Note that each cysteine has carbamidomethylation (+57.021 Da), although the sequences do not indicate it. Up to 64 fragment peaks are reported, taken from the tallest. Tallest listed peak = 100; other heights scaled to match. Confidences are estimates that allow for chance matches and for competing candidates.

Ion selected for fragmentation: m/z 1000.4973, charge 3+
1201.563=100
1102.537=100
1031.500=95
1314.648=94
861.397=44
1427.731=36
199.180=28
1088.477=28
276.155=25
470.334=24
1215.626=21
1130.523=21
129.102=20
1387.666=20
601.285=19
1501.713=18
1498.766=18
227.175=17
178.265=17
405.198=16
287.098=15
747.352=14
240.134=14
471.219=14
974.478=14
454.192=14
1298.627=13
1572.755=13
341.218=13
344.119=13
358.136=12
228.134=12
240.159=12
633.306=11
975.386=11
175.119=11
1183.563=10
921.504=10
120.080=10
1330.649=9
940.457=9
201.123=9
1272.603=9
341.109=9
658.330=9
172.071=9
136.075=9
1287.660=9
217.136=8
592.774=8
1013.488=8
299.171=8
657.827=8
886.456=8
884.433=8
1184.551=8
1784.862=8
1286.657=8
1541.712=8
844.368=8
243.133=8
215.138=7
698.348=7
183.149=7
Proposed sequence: LINFGFGHDEAILANGDIAGINNDIEKE (high)
Modified residues: none | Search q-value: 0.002 | Source protein: General negative regulator of transcription subunit 1 (CDC39, P25655) | Protein's organism: Saccharomyces cerevisiae | Neutral mass: 2998.470 Da | Cleavage: one end was not made by the enzyme
Peak annotations:
120.080 imm F
172.071 internal-NG
199.180 a2
215.138 internal-IE-28
227.175 b2
228.134 internal-IN
243.133 internal-IE
276.155 y2
287.098 internal-NGD
299.171 internal-LAN
341.218 b3
344.119 internal-NND
358.136 internal-ANGD
405.198 y3
592.774 b11-17^2
601.285 b11^2
633.306 y5
657.827 b12^2
658.330 b12^2 M+1
747.352 y6
844.368 y7-17
861.397 y7
886.456 b8
974.478 y8
1031.500 y9
1102.537 y10
1130.523 b10
1201.563 b11
1215.626 y11
1286.657 a12
1287.660 a12 M+1
1314.648 b12
1330.649 y12
1387.666 y13
1427.731 b13
1498.766 b14
1501.713 y14
1572.755 y15
1784.862 b17

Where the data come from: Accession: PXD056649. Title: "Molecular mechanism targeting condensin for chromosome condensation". The sample material stems from Saccharomyces cerevisiae. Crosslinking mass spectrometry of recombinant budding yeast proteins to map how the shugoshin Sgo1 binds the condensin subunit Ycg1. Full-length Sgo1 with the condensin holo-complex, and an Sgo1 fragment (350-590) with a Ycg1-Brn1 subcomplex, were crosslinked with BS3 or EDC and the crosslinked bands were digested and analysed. Sample details: material: recombinant full-length Sgo1 with condensin holo-complex; treatment: BS3 crosslinking; extract: gel band, GluC then trypsin digest. The protease here was trypsin. Instrument used: Orbitrap Fusion Lumos.